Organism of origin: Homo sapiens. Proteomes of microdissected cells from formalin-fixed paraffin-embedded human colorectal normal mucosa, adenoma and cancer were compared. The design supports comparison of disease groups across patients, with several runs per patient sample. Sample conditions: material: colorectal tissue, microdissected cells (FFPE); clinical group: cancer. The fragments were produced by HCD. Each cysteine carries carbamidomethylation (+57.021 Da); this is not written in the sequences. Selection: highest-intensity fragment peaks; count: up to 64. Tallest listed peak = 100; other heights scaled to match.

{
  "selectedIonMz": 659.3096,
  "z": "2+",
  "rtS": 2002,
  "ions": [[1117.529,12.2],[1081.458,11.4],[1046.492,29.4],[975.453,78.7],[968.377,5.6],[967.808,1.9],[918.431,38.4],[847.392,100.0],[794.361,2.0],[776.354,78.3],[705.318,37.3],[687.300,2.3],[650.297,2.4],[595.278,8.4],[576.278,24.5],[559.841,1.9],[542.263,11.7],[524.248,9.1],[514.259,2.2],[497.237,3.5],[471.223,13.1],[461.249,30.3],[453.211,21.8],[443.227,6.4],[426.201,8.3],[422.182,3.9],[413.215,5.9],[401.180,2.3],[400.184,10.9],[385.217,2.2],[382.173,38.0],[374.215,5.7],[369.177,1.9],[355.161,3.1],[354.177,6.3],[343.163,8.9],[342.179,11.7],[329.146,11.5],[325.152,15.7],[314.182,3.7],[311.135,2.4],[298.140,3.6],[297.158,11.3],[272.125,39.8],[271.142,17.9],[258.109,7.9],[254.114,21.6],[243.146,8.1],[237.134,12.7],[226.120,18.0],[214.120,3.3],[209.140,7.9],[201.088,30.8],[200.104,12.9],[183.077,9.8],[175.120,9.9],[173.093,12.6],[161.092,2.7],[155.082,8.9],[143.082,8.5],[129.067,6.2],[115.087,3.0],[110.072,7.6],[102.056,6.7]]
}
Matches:
- EAAAGAAAEDSGAAR | secure, 99%
Mods: none | Chemical formula: C51H84N18O23 | Matched intensity: 80% | Protein: Ubiquitin domain-containing protein UBFD1 (UBFD1, O14562) | Position in protein: 37-51 | Neutral mass: 1316.605 Da
Annotated peaks: 102.056 (a1), 115.087 (int. AA-CO), 129.067 (int. AG), 143.082 (int. AA), 173.093 (a2), 175.120 (y1), 183.077 (b2-H2O), 200.104 (int. AAG), 201.088 (b2), 214.120 (int. AAA), 254.114 (b3-H2O), 271.142 (int. AAAG), 272.125 (b3), 325.152 (b4-H2O), 343.163 (b4), 374.215 (y4), 382.173 (b5-H2O), 400.184 (b5), 443.227 (a6), 453.211 (b6-H2O), 461.249 (y5), 471.223 (b6), 524.248 (b7-H2O), 542.263 (b7), 576.278 (y6), 650.297 (precursor-H2O 2+), 705.318 (y7), 776.354 (y8), 847.392 (y9), 918.431 (y10), 975.453 (y11), 1046.492 (y12), 1117.529 (y13)